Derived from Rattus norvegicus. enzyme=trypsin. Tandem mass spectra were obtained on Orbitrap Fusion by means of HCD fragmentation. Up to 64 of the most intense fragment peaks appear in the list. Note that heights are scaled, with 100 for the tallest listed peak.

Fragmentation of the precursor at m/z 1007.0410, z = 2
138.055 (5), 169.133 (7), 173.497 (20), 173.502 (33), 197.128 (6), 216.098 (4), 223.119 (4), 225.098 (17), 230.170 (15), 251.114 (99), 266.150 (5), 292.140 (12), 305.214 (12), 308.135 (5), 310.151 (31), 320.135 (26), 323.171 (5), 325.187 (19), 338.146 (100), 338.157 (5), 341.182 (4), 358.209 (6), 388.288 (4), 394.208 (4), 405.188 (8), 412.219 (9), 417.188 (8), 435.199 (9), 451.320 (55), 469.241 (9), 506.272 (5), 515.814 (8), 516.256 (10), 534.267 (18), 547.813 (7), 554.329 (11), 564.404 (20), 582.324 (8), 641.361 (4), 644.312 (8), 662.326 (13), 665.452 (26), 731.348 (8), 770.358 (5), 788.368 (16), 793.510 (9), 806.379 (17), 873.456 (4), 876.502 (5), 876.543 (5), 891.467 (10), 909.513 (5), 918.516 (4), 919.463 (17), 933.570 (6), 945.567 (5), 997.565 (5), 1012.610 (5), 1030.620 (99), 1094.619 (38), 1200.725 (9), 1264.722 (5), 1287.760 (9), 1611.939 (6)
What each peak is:
451.320,y1 +K(tmtpro)
564.404,y2 +L
665.452,y3 +T
793.510,y4 +Q
997.565,y6 +GM(ox)
1094.619,y7 +P
1264.722,y9 +GL
251.114,b2 +(ac)-AH
338.146,b3 +S
435.199,b4 +P
534.267,b5 +V
662.326,b6 +Q
806.379,b8 +SG
919.463,b9 +L
876.543,y5-CH4SO
933.570,y6-CH4SO
1030.620,y7-CH4SO
1200.725,y9-CH4SO
1287.760,y10-CH4SO
1611.939,y13-CH4SO
320.135,b3-H2O
417.188,b4-H2O
516.256,b5-H2O
644.312,b6-H2O
731.348,b7-H2O
788.368,b8-H2O
223.119,a2
310.151,a3
506.272,a5
891.467,a9
169.133,internal PV-CO
197.128,internal PV
216.098,internal QS
225.098,internal HS
325.187,internal PVQ
412.219,internal SPVQ
469.241,internal PVQSG
582.324,internal PVQSGL
305.214,tag ion
Call: (ac)-AHSPVQSGLPGM(ox)QTLK(tmtpro), very strong
Modified residues: acetylation on the N-terminus, oxidation on M12 and a TMTpro tag on K16; Intensity explained: 80%; Backbone bonds with an ion: 13 of 15; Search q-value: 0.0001; Taxon: Rattus norvegicus; Measured neutral mass: 2012.067 Da